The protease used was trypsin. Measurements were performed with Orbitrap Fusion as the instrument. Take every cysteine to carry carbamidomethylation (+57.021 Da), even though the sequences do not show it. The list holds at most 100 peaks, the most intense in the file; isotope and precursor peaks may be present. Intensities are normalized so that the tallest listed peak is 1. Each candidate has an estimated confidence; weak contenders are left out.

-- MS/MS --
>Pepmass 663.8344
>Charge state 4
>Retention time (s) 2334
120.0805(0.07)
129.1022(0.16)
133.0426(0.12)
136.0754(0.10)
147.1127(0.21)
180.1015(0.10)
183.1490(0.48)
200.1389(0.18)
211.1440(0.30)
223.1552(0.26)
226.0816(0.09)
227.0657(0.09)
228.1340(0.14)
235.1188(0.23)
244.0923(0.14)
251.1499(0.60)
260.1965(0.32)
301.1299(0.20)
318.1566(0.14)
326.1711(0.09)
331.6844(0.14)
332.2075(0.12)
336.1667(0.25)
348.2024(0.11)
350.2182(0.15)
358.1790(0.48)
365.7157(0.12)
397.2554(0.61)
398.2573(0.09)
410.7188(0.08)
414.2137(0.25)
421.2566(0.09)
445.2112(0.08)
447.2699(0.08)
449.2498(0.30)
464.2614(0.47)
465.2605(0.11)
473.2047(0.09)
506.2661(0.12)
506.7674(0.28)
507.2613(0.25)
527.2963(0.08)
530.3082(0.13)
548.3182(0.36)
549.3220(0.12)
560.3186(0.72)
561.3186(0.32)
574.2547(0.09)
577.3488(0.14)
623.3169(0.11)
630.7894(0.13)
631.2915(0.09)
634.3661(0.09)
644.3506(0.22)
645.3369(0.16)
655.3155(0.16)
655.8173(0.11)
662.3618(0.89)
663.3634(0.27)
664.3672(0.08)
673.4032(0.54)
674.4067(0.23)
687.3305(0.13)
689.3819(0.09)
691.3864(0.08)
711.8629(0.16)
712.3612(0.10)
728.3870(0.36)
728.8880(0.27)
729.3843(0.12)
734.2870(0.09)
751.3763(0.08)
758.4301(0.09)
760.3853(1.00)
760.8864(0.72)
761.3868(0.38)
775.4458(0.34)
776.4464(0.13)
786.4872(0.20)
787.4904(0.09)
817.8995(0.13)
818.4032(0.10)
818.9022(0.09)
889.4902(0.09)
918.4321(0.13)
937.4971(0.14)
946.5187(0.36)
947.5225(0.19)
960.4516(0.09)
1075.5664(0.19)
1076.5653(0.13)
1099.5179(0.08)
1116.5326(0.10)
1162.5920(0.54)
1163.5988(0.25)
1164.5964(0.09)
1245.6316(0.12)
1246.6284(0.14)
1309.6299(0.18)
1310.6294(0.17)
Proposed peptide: TPHLVNLNEDPLM[Oxidation]SECLLYHIK - 99%
Mods: oxidation on M13
Chemical formula: C117H186N30O36S2
Calculated mass: 2651.3087 Da
Mass error: -0.1 ppm
Cleavages seen: 19 of 21
Protein match: Kinesin-like protein KIF1C (KIF1C, O43896)
Location: 498-519
Precursor neutral mass: 2651.308 Da
Residues whose order the peaks leave open: T1-H3
Annotated peaks: y1 147.1127 | y2 260.1965 | y3 397.2554 | y4 560.3186 | y5 673.4032 | y6 786.4872 | y7 946.5187 | y8 1075.5664 | y9 1162.5920 | y10 1309.6299 | y10^2 655.3155 | y11^2 711.8629 | y12^2 760.3853 | y12^3 507.2613 | y13^2 817.8995 | b3 336.1667 | b4 449.2498 | b5 548.3182 | b6^2 331.6844 | b7 775.4458 | b8 889.4902 | y1-H2O 129.1022 | y10-CH4SO 1245.6316 | y10-CH4SO^2 623.3169 | y12-CH4SO^2 728.3870 | y12-H2O^2 751.3763 | b3-H2O 318.1566 | b5-H2O 530.3082 | b6-H2O 644.3506 | b6-NH3 645.3369 | b10-NH3 1116.5326 | a4 421.2566 | internal-PL-CO 183.1490 | internal-NL-CO 200.1389 | internal-PL 211.1440 | internal-HL-CO 223.1552 | internal-NE-H2O 226.0816 | internal-NL 228.1340 | internal-PH 235.1188 | internal-NE 244.0923 | internal-HL 251.1499 | internal-YH 301.1299 | internal-DPL 326.1711 | internal-PHL 348.2024 | internal-HLV 350.2182 | internal-PLM[Oxidation] 358.1790 | internal-LYH 414.2137 | internal-PLM[Oxidation]S 445.2112 | internal-PHLV 447.2699 | internal-HLVN 464.2614 | internal-DPLM[Oxidation] 473.2047 | internal-LLYH 527.2963 | internal-PLM[Oxidation]SE 574.2547 | internal-PLM[Oxidation]SEC 734.2870 | immonium C(cam) 133.0426 | immonium Y 136.0754 | y3 isotope 398.2573 | internal-HLVN isotope 465.2605 | b5 isotope 549.3220 | y4 isotope 561.3186 | y10^2 isotope 655.8173 | y5 isotope 674.4067 | y11^2 isotope 712.3612 | y12-CH4SO^2 isotope 728.8880 | y12-CH4SO^2 2nd isotope 729.3843 | y12^2 isotope 760.8864 | y12^2 2nd isotope 761.3868 | b7 isotope 776.4464 | y6 isotope 787.4904 | y13^2 isotope 818.4032 | y13^2 2nd isotope 818.9022 | y7 isotope 947.5225 | y8 isotope 1076.5653 | y9 isotope 1163.5988 | y9 2nd isotope 1164.5964 | y10-CH4SO isotope 1246.6284 | y10 isotope 1310.6294